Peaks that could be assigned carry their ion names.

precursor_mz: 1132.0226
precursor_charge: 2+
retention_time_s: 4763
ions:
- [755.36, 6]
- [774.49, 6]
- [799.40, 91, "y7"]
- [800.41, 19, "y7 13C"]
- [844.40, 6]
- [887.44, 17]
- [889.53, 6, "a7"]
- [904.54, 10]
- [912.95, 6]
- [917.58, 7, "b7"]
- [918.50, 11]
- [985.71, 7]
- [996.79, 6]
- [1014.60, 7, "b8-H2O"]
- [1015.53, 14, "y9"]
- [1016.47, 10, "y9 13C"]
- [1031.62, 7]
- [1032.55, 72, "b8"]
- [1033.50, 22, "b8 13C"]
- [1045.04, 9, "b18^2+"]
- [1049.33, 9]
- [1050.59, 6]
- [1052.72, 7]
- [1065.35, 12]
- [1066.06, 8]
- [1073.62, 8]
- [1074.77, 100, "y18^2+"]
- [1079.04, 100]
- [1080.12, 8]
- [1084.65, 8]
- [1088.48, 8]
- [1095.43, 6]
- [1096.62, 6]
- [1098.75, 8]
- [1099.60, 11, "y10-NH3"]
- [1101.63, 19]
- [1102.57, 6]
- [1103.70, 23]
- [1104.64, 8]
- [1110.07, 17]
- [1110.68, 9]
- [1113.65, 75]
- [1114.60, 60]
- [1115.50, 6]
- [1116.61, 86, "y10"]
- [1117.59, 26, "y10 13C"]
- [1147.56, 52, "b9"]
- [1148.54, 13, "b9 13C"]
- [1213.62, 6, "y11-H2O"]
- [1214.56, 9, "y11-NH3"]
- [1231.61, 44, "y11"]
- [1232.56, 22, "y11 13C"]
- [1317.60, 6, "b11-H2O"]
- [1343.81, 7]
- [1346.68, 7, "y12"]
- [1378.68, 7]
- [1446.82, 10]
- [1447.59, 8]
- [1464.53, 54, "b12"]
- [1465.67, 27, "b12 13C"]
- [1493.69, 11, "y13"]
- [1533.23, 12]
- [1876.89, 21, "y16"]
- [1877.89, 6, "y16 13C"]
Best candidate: N[+0.9840]RDFVHFDDTSEPPTETVR - 0.98
Formula: C97H143N27O36 | Bond coverage: 9 of 18 | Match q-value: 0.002 | Protein match: Alpha-2-macroglobulin (A2M, Q7SIH1) | Measured neutral mass: 2262.031 Da | Order not shown by the fragments: R2-D3, F4-H6, S11-E12, P13-V18

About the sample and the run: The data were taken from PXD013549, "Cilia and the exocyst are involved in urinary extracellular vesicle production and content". Source species: Canis lupus familiaris. The sample: strain: MDCK; material: extracellular vesicles from conditioned medium; medium: MEM with 5% exosome-depleted FBS; extract: ultracentrifugation pellet, tryptic digest. The protease here was trypsin. Note that the instrument was LTQ Orbitrap Elite. Low-resolution MS/MS; allow 0.5 m/z on fragment masses.